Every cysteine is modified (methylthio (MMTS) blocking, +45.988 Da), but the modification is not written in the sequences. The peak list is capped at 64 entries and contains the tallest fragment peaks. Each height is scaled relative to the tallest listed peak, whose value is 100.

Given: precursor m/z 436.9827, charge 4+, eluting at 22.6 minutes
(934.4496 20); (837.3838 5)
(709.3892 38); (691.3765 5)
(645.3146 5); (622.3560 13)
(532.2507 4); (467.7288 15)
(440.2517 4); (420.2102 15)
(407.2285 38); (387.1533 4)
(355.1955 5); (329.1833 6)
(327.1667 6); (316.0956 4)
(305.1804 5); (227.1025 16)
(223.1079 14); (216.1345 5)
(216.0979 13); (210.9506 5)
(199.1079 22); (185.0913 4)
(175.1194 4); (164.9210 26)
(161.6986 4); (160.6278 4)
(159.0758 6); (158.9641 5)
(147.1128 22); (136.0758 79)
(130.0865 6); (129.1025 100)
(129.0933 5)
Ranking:
1) KSQLKPEPSSDKDASK | probable
PTMs: none; Chemical formula: C73H125N21O28; Calculated monoisotopic mass: 1743.9003 Da; Cleavages seen: 6 of 15; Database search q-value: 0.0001; Source protein: UBX domain-containing protein 3 (UBX3, Q12229); Organism: Saccharomyces cerevisiae; Neutral mass: 1743.902 Da
Peak annotations: 147.11 is y1; 305.18 is y3; 420.21 is y4; 934.45 is y9; 467.73 is y9 2+; 532.25 is y10 2+; 216.13 is b2; 129.10 is y1-H2O; 130.09 is y1-NH3; 645.31 is y6-H2O; 199.11 is b2-NH3; 327.17 is b3-NH3; 440.25 is b4-NH3; 329.18 is internal-SQL; 355.20 is internal-KPE; 387.15 is internal-PSSD

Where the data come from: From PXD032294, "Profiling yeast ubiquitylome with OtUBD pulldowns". Organism of origin: Saccharomyces cerevisiae. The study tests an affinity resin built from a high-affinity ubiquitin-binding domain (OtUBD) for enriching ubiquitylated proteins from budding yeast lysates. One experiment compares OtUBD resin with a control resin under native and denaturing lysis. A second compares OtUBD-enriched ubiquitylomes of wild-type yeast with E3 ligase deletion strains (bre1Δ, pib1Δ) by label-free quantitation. Protein digestion was performed with trypsin. The measurements were made on Q Exactive.